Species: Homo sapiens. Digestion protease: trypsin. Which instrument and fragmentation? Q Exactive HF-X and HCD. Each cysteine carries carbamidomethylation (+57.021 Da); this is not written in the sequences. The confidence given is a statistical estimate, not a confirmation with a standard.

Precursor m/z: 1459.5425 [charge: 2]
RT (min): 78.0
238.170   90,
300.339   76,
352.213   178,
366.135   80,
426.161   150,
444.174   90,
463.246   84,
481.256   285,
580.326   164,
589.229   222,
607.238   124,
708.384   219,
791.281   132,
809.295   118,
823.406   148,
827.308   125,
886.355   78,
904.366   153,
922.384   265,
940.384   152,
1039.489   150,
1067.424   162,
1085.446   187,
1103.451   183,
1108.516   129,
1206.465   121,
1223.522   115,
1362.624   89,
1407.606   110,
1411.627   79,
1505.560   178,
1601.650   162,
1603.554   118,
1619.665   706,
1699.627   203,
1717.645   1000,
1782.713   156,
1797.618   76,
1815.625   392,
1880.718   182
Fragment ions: 238.170 y2, 352.213 y3, 481.256 y4, 580.326 y5, 708.384 y6, 823.406 y7, 1039.489 y9, 1206.465 y10, 1603.554 y13, 1815.625 y15, 827.308 b8, 940.384 b9, 1103.451 b10, 463.246 y4-H2O, 1108.516 y10-H3PO4, 1223.522 y11-H3PO4, 1505.560 y13-H3PO4, 1717.645 y15-H3PO4, 1797.618 y15-H2O, 1880.718 y16-H3PO4, 444.174 b5-H2O, 607.238 b6-H2O, 809.295 b8-H2O, 922.384 b9-H2O, 1085.446 b10-H2O
Hits:
- ESTGSYSDLYPDS[+79.9663]DDS[+79.9663]SEDQVENSK[+4.0251] 90%
- ESTGSYSDLYPDS[+79.9663]DDSS[+79.9663]EDQVENSK[+4.0251] 5%
Modifications: phosphorylation on S13, phosphorylation on S16 and a SILAC label on K25; Calculated monoisotopic mass: 2917.0525 Da; Precursor error: +6.1 ppm; Matched intensity: 66%; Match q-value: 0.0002; From protein: Ubiquitin carboxyl-terminal hydrolase 34 (USP34, Q70CQ2); Taxon: Homo sapiens; Measured neutral mass: 2917.070 Da; Residues the ladder does not order: E1-D8, P11-D12, S13-D15, S17-E18, S24-K25